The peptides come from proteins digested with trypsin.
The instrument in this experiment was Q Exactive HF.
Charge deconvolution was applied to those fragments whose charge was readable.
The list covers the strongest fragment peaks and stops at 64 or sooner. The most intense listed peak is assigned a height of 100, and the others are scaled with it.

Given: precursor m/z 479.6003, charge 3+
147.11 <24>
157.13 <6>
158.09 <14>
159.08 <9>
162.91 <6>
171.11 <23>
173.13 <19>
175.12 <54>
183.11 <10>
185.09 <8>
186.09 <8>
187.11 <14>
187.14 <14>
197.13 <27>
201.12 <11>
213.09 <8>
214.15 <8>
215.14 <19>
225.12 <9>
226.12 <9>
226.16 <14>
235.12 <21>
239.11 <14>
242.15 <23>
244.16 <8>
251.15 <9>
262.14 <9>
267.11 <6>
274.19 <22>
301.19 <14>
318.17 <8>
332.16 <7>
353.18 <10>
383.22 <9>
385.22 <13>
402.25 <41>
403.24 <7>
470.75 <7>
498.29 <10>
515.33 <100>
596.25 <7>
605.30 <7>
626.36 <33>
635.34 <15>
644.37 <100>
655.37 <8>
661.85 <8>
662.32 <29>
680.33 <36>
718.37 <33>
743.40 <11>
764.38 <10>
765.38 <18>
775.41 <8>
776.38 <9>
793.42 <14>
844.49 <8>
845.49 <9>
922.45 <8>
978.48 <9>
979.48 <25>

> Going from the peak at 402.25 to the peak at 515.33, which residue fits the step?
Delta = 113.08; match: leucine or isoleucine (L/I) (residue mass 113.08).

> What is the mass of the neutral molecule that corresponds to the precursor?
Neutral mass: 1435.779 Da; formula: (m/z − 1.00728) × 3.

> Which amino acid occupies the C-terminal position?
Arginine (R).

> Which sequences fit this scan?
- KPHTESLELQVR: 99%

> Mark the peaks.
  158.09 y1-NH3
  173.13 int. SL-CO
  175.12 y1
  183.11 int. SL-H2O
  201.12 int. SL
  214.15 int. LQ-CO
  226.16 b2
  235.12 int. PH
  239.11 int. HT
  242.15 int. LQ
  274.19 y2
  332.16 b6-NH3++
  385.22 y3-NH3
  402.25 y3
  515.33 y4
  626.36 y5-H2O
  644.37 y5
  662.32 b6-H2O
  680.33 b6
  775.41 b7-H2O
  793.42 b7
  844.49 y7
  845.49 y7 isotope

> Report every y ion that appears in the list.
y1, y2, y3, y4, y5 and y7.

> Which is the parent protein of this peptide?
Extended synaptotagmin-1 (ESYT1, Q9BSJ8), residues 855 to 866.